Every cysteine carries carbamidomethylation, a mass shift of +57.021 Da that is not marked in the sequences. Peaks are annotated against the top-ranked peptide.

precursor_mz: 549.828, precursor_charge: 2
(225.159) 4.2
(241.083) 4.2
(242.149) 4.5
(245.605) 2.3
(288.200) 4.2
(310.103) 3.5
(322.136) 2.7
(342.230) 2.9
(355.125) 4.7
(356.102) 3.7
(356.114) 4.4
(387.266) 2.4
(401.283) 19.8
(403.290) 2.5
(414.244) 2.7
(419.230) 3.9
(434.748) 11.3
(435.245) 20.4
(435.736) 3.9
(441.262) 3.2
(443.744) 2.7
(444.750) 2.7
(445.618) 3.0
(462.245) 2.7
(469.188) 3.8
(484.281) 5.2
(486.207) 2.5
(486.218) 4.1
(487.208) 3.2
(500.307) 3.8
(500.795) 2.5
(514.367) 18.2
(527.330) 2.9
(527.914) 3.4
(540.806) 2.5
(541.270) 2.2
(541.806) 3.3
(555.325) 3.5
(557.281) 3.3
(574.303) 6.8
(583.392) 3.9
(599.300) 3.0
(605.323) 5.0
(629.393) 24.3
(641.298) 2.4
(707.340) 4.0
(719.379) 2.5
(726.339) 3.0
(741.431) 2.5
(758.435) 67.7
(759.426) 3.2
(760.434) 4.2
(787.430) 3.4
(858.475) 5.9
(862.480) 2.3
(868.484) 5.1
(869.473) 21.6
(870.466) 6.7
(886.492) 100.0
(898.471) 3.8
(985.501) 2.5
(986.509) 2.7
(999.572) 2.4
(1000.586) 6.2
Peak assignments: 288.200 y2 | 401.283 y3 | 514.367 y4 | 629.393 y5 | 758.435 y6 | 886.492 y7 | 443.744 y7++ | 999.572 y8 | 868.484 y7-H2O | 869.473 y7-NH3 | 434.748 y7-H2O++ | 242.149 LQ internal | 486.218 LQED internal
Proposed peptide: VLQEDILLR (99%)
Modified residues: none; Chemical formula: C49H87N13O15; Calculated mass: 1097.6445 Da; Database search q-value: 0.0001; Protein match: Dystonin (DST, Q03001); Location: 5655-5663; Species: Homo sapiens; Residues whose order the peaks leave open: L8-R9

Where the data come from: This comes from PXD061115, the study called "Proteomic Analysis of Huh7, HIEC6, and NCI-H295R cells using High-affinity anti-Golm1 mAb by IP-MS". This sample is of Homo sapiens origin. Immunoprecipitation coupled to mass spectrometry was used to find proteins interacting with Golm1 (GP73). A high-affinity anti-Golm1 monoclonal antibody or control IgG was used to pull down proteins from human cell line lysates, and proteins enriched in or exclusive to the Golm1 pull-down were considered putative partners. Proteins were proteolysed with trypsin. The experiment used Bruker Daltonics timsTOF series as its mass spectrometer.